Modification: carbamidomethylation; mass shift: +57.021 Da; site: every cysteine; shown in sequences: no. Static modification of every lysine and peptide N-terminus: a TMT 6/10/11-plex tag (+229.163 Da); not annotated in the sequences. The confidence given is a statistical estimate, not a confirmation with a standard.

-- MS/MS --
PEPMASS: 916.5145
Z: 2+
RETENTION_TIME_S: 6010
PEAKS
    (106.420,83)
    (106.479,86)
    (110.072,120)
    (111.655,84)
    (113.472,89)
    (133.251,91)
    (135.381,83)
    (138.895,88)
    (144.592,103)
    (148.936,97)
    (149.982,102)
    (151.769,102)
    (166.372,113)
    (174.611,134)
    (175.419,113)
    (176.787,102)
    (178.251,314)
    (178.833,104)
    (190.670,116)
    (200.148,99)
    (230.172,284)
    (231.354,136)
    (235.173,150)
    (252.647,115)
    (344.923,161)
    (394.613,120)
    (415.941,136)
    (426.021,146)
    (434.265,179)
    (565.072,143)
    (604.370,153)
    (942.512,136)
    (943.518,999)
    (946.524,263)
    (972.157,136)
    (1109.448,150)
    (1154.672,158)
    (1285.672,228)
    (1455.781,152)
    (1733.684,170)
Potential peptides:
- FGLGAVDGVHGFLGTR | 90%
Modifications: only the fixed ones; Molecular formula: C81[13C]4H131N22[15N]O22; Mass error: +11.0 ppm; Matched intensity: 38%; Bonds covered: 6 of 15; Protein match: D-lactate dehydrogenase (cytochrome) (Dhaf_3228, B8G1J4); Location: 682-697; Species: Desulfitobacterium hafniense; Order not shown by the fragments: A5-D7, V9-R16
Fragment matches: 110.07 (imm. H); 230.17 (whole tag); 434.27 (b2+); 604.37 (b4+); 943.52 (y9+); 946.52 (b8+); 1285.67 (y13+); 1455.78 (y15+)

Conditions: In terms of species, the sample is from Desulfitobacterium hafniense DCB-2. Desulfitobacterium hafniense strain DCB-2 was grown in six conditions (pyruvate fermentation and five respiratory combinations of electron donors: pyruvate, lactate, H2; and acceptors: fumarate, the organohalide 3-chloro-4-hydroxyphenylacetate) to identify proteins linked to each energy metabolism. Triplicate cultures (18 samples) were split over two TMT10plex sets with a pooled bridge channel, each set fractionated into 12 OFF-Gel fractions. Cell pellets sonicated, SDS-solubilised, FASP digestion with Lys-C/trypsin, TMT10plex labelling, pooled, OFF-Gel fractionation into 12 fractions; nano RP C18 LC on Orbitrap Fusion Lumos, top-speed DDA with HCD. Experimental condition: strain: DCB-2; material: cells; extract: OFF-Gel peptide fraction; fraction: 09. The peptides result from digestion with trypsin. These are HCD spectra acquired on Orbitrap Fusion Lumos.